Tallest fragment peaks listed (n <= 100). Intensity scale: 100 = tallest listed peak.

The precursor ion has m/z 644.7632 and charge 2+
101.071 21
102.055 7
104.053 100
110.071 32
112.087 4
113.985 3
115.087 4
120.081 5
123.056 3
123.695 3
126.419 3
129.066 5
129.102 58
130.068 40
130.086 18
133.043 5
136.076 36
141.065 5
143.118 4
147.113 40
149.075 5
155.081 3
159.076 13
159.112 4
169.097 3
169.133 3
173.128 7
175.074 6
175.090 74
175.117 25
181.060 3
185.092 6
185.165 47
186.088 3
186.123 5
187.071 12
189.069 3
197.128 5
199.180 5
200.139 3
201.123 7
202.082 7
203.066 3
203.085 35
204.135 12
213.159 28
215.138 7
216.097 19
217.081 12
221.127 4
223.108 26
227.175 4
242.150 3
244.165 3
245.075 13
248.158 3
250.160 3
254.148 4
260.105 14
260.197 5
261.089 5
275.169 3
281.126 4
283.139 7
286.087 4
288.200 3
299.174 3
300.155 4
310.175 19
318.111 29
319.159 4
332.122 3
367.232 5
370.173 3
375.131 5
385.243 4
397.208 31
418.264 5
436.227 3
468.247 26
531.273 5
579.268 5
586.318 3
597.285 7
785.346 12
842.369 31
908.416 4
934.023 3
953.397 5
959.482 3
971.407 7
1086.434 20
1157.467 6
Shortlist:
#1 MADEGGMEASYK (99%)
PTMs: none; Chemical formula: C52H81N13O21S2; Monoisotopic mass: 1287.5111 Da; Precursor mass error: +0.5 ppm; Intensity explained: 56%; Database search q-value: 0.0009; Precursor neutral mass: 1287.512 Da; Peptide ends: one end was not made by the enzyme; Residues whose order the peaks leave open: G6-M7
What each peak is:
  102.055 immonium E
  104.053 immonium M
  129.102 y1-18
  130.086 y1-17
  136.076 immonium Y
  141.065 internal AS-18
  147.113 y1
  159.076 internal AS
  175.090 a2
  187.071 internal AD
  189.069 internal GM
  203.085 b2
  217.081 internal DE-28
  245.075 internal DE
  261.089 internal ME
  310.175 y2
  318.111 b3
  375.131 internal EGGM
  397.208 y3
  468.247 y4
  579.268 y5-18
  597.285 y5
  785.346 y7
  842.369 y8
  953.397 y9-18
  971.407 y9
  1086.434 y10
  1157.467 y11

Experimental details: Sample conditions: organism: human gut metagenome; material: feces. The proteins had been digested by trypsin. Run on Q Exactive HF.